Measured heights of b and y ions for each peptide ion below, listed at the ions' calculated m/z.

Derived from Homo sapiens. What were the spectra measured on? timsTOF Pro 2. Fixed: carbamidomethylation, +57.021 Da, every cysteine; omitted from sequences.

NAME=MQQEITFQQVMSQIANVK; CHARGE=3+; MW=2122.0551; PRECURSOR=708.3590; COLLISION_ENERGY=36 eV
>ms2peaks
{431.261, 359} y4+
{517.208, 500} b4+
{544.345, 453} y5+
{630.292, 156} b5+
{672.404, 226} y6+
{731.339, 523} b6+
{759.436, 421} y7+
{878.408, 281} b7+
{890.476, 999} y8+
{989.545, 382} y9+
{1006.466, 648} b8+
{1134.525, 398} b9+
{1233.593, 398} b10+

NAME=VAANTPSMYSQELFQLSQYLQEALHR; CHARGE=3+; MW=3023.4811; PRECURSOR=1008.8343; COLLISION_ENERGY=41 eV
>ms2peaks
{457.241, 299} b5+
{496.299, 244} y4+
{554.293, 413} b6+
{622.823, 445} y10++
{625.342, 141} y5+
{772.366, 326} b8+
{866.484, 255} y7+
{935.429, 98} b9+
{1029.548, 60} y8+
{1045.537, 271} y17++
{1157.606, 190} y9+
{1284.631, 999} y21++
{1335.155, 233} y22++
{1357.722, 147} y11+
{1667.773, 174} b15+

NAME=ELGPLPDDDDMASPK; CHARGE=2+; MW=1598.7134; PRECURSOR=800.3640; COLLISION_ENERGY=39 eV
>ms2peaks
{331.198, 333} y3+
{402.235, 694} y4+
{510.292, 657} b5+
{533.275, 703} y5+
{648.302, 999} y6+
{763.329, 786} y7+
{878.356, 389} y8+
{1090.436, 462} y10+
{1198.493, 509} b11+
{1203.520, 102} y11+
{1300.573, 351} y12+
{1357.594, 194} y13+

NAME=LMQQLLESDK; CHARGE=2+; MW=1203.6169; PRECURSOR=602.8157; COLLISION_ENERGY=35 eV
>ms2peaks
{245.132, 764} b2+
{349.172, 956} y3+
{478.214, 660} y4+
{501.249, 78} b4+
{591.298, 999} y5+
{704.383, 174} y6+
{832.441, 842} y7+
{856.460, 452} b7+
{943.492, 591} b8+
{960.500, 582} y8+
{1058.519, 182} b9+
{1091.540, 678} y9+

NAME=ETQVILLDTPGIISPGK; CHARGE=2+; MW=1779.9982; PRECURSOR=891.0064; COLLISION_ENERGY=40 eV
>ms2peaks
{301.187, 420} y3+
{359.156, 999} b3+
{388.219, 372} y4+
{458.225, 158} b4+
{501.303, 280} y5+
{571.309, 292} b5+
{684.393, 341} b6+
{768.461, 55} y8+
{797.477, 469} b7+
{869.509, 140} y9+
{912.504, 280} b8+
{984.536, 329} y10+
{1097.620, 280} y11+
{1210.704, 457} y12+
{1323.788, 299} y13+

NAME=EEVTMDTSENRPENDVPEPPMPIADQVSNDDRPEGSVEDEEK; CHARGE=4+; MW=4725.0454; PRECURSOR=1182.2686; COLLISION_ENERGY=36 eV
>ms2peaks
{259.092, 656} b2+
{358.161, 999} b3+
{590.249, 427} b5+
{695.301, 905} b12++
{695.310, 94} y12++
{705.276, 479} b6+
{806.324, 489} b7+
{893.356, 677} b8+
{923.892, 614} b16++
{1165.025, 884} y21++
{1327.598, 905} y24++
{1440.646, 770} y26++

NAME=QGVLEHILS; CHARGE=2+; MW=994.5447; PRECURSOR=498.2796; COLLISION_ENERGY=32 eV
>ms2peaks
{285.156, 669} b3+
{398.240, 641} b4+
{469.277, 999} y4+
{598.320, 226} y5+
{664.341, 198} b6+
{711.404, 330} y6+
{777.425, 330} b7+
{867.493, 443} y8+

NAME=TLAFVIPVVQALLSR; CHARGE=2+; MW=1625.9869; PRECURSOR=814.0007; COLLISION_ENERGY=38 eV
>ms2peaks
{215.139, 333} b2+
{286.176, 203} b3+
{375.235, 531} y3+
{433.245, 796} b4+
{532.313, 440} b5+
{559.356, 209} y5+
{645.397, 429} b6+
{687.415, 390} y6+
{786.483, 243} y7+
{885.552, 672} y8+
{982.604, 999} y9+
{1095.688, 593} y10+
{1194.757, 254} y11+
{1341.825, 56} y12+
{1412.862, 130} y13+

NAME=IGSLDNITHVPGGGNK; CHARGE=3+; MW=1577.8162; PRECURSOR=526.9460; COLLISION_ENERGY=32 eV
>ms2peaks
{258.145, 588} b3+
{432.220, 363} y5+
{433.728, 691} y9++
{529.273, 383} y6+
{547.291, 999} y11++
{628.341, 910} y7+
{716.863, 123} b15++
{733.373, 424} y15++
{866.448, 198} y9+
{1093.575, 308} y11+

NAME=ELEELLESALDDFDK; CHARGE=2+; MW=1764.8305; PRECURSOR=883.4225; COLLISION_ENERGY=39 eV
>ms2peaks
{243.134, 999} b2+
{372.177, 735} b3+
{409.208, 808} y3+
{501.219, 661} b4+
{524.235, 382} y4+
{614.303, 367} b5+
{639.262, 617} y5+
{727.387, 999} b6+
{752.346, 426} y6+
{823.383, 470} y7+
{856.430, 279} b7+
{910.415, 911} y8+
{1039.458, 661} y9+
{1127.583, 661} b10+
{1152.542, 323} y10+
{1265.626, 514} y11+
{1394.669, 397} y12+
{1523.711, 558} y13+